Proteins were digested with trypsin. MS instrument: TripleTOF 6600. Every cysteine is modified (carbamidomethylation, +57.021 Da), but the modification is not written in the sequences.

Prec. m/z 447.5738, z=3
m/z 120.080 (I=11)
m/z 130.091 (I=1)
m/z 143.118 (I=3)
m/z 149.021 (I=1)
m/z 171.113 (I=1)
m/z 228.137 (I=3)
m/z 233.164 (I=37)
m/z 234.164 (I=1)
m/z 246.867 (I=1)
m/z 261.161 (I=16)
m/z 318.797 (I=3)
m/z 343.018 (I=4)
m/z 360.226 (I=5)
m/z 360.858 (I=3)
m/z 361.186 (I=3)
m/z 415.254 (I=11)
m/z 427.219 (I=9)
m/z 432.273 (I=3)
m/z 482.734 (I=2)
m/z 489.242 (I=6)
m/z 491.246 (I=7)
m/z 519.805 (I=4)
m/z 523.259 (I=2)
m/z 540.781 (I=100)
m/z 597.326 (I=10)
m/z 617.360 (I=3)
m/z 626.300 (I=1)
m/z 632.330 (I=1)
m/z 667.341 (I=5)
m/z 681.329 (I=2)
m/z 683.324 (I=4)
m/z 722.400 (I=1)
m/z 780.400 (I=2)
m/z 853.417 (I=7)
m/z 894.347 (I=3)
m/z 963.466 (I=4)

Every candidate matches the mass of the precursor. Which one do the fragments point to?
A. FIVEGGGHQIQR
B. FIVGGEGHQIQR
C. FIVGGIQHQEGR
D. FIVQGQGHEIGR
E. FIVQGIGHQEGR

FIVQGIGHQEGR, option E.

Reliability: 0.99
Assigned peaks:
- 120.08: imm. F
- 143.12: internal GI-CO
- 171.11: internal GI
- 228.14: internal VQ
- 233.16: a2
- 261.16: b2
- 360.23: b3
- 360.86: y10^3+
- 361.19: y3
- 427.22: y8^2+
- 482.73: y9-NH3^2+
- 489.24: y4
- 491.25: y9^2+
- 540.78: y10^2+
- 597.33: y11^2+
- 626.30: y5
- 683.32: y6
- 853.42: y8
- 963.47: y9-H2O